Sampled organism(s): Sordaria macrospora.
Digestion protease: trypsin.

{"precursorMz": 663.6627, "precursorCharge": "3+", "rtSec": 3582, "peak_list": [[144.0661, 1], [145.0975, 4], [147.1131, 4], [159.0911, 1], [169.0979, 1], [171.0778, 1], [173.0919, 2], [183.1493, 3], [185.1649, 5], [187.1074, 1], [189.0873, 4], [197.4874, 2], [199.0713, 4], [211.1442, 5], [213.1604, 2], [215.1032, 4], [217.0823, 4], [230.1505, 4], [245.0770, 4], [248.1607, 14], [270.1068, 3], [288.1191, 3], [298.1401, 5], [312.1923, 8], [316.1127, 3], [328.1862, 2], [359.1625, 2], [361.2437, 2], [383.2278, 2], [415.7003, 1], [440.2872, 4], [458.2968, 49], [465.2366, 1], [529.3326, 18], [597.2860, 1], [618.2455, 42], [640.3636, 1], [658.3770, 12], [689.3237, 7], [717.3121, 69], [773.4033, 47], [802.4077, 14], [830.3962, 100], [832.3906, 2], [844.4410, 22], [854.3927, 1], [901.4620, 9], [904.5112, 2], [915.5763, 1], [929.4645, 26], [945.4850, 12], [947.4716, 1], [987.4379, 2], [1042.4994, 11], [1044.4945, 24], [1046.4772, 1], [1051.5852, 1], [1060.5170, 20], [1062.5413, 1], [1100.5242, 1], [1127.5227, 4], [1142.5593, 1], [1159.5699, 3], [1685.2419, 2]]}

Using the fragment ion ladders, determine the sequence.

The precursor's neutral mass is 1987.966 Da, given m/z 663.6627 and charge 3+.

We read the y series from the C-terminus, starting from water plus a proton (19.018):
y1 147.1131: +128.0953 = K
y2 248.1607: +101.0476 = T
y3 361.2437: +113.0830 = L/I
y4 458.2968: +97.0531 = P
y5 529.3326: +71.0358 = A
y6 658.3770: +129.0444 = E
y7 773.4033: +115.0263 = D
y8 844.4410: +71.0377 = A
y9 945.4850: +101.0440 = T
y10 1060.5170: +115.0320 = D
Spacing between the final y ion and MH+: 928.46 = a stretch of undetermined residues

b ladder from the N-terminus, baseline proton = 1.007:
b ion 618.2455: +617.2382 = a stretch of undetermined residues
b ion 717.3121: +99.0666 = V
b ion 830.3962: +113.0841 = L/I
b ion 929.4645: +99.0683 = V
b ion 1044.4945: +115.0300 = D

Together the steps give (617.2382 Da)VLVDTADEAPLTK, with each open stretch written as its mass. Any L could be I.

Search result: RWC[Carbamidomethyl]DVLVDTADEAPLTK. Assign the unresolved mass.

RWC[Carbamidomethyl]D accounts for the 617.2382 gap (calc. 617.238).
The whole peptide comes to 1987.967 Da, against 1987.966 measured.

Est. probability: 99%
Annotation: y1+ (147.1131) | y2+ (248.1607) | y3+ (361.2437) | y4+ (458.2968) | y5+ (529.3326) | y6+ (658.3770) | y7+ (773.4033) | y8+ (844.4410) | y9+ (945.4850) | y10+ (1060.5170) | b4+ (618.2455) | b5+ (717.3121) | b5++ (359.1625) | b6+ (830.3962) | b6++ (415.7003) | b7+ (929.4645) | b7++ (465.2366) | b8+ (1044.4945) | y2-H2O+ (230.1505) | y4-H2O+ (440.2872) | y6-H2O+ (640.3636) | y10-H2O+ (1042.4994) | y11-NH3+ (1142.5593) | b9-H2O+ (1127.5227) | a6+ (802.4077) | int. TA-CO (145.0975) | int. AP (169.0979) | int. TA (173.0919) | int. PL-CO (183.1493) | int. VL-CO (185.1649) | int. DV-CO (187.1074) | int. DT-CO (189.0873) | int. DT-H2O (199.0713) | int. PL (211.1442) | int. VL (213.1604) | int. DV (215.1032) | int. DT (217.0823) | int. DE (245.0770) | int. DTA-H2O (270.1068) | int. DTA (288.1191) | int. EAP (298.1401) | int. PLT (312.1923) | int. ADE (316.1127) | int. DVL (328.1862) | int. APLT (383.2278) | Imm-W (159.0911)